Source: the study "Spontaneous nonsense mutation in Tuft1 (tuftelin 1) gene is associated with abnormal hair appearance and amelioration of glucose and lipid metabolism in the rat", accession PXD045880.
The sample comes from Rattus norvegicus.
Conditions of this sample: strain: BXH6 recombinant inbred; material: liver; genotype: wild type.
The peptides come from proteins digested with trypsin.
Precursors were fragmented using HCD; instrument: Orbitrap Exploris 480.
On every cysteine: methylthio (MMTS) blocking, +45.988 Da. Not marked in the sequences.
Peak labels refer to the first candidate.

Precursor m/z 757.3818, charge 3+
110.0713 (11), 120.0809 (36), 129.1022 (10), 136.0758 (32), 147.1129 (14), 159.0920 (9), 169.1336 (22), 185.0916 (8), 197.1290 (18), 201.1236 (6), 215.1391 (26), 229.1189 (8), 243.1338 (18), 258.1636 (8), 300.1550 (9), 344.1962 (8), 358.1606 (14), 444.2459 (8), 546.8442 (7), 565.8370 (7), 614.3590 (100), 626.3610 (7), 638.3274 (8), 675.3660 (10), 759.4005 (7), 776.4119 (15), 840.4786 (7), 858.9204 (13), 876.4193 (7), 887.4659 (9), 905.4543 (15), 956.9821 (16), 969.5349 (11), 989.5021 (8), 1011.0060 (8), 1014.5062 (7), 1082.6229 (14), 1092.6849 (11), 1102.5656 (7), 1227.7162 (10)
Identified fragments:
y1 +K	147.1129
y6	626.3610
y9 +ETL	969.5349
y10 +L	1082.6229
y15^2	858.9204
y17^2 +PV	956.9821
b2 +LE	243.1338
b3 +D	358.1606
y1-H2O	129.1022
y4-NH3^2	201.1236
a2	215.1391
imm. H	110.0713
Peptide call: LEDPVCENEILETLHAIASK
Assignment confidence: 90%
Next best: none close
Mods: only the fixed ones; Formula: C97H160N24O34S2; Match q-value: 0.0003; Observed mass: 2269.124 Da; Stretches of unproven order: L1-E2, P4-V5, C6-I10, E12-L14, H15-S19